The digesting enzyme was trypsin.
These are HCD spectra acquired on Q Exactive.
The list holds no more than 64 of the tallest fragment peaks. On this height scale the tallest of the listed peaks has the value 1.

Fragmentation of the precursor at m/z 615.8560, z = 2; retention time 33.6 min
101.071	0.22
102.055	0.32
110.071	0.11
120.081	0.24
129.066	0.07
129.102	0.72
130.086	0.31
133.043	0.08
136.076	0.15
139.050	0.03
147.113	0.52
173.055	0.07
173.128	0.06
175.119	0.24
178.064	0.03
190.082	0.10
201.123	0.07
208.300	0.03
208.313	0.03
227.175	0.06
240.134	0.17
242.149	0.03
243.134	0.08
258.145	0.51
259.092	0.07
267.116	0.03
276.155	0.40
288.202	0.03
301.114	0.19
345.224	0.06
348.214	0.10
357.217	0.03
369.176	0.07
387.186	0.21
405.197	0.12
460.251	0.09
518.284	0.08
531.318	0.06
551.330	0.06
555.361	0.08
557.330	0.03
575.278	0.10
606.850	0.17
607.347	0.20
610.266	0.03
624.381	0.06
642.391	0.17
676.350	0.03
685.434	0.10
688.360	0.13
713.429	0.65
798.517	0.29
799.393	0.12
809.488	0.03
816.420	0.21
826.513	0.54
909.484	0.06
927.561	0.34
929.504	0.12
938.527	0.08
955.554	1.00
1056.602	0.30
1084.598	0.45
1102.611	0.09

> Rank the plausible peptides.
RLTLASALEEK
Conf.: 0.99

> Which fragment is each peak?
[(102.055, "imm. E"), (129.102, "y1-H2O"), (130.086, "y1-NH3"), (147.113, "y1"), (243.134, "internal LE"), (258.145, "y2-H2O"), (259.092, "internal EE"), (276.155, "y2"), (348.214, "b7-H2O^2"), (357.217, "b7^2"), (387.186, "y3-H2O"), (405.197, "y3"), (518.284, "y4"), (555.361, "b5"), (606.850, "precursor-H2O^2"), (607.347, "precursor-NH3^2"), (624.381, "b6-H2O"), (642.391, "b6"), (676.350, "y6"), (685.434, "a7"), (713.429, "b7"), (798.517, "a8"), (809.488, "b8-NH3"), (826.513, "b8"), (927.561, "a9"), (938.527, "b9-NH3"), (955.554, "b9"), (1056.602, "a10"), (1084.598, "b10")]

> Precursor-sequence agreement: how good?
From the calculated m/z, 615.8563, an error of -0.4 ppm follows.

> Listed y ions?
y1, y2, y3, y4 and y6.